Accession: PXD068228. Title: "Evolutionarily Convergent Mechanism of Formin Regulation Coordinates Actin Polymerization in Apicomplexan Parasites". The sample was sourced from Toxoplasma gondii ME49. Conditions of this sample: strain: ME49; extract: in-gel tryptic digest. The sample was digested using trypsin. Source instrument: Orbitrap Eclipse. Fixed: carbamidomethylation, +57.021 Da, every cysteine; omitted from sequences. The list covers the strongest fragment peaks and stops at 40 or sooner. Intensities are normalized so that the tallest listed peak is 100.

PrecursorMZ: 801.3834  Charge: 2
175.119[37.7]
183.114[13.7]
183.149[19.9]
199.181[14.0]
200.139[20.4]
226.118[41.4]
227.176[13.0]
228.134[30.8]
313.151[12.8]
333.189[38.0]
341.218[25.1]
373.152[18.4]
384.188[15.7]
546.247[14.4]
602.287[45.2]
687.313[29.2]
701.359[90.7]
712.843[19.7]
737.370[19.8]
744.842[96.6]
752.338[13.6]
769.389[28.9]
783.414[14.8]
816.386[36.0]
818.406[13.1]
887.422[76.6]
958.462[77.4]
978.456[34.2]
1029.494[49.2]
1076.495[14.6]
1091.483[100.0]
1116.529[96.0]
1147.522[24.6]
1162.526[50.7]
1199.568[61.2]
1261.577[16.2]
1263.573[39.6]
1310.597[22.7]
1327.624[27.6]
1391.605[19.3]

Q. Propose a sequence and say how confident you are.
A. {"LPQM(+15.99)SAAADVGPDASR": "almost certain, 99%"}

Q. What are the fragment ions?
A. 175.119 y1; 183.149 a2; 226.118 PQ internal; 333.189 y3; 373.152 PQM(+15.99) internal; 602.287 y6; 687.313 y14-H2O^2+; 701.359 y7; 712.843 y15-CH4SO^2+; 744.842 y15^2+; 769.389 precursor-CH4SO^2+; 816.386 y8; 887.422 y9; 958.462 y10; 1029.494 y11; 1116.529 y12; 1199.568 y13-CH4SO; 1263.573 y13; 1327.624 y14-CH4SO

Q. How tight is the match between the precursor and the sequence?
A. Taking 801.3830 as the calculated m/z, the error equals +0.5 ppm.

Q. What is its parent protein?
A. Uncharacterized protein (TGME49_266435, S8G7E2), residues 336 to 351.

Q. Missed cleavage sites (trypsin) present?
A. Missed sites: 0.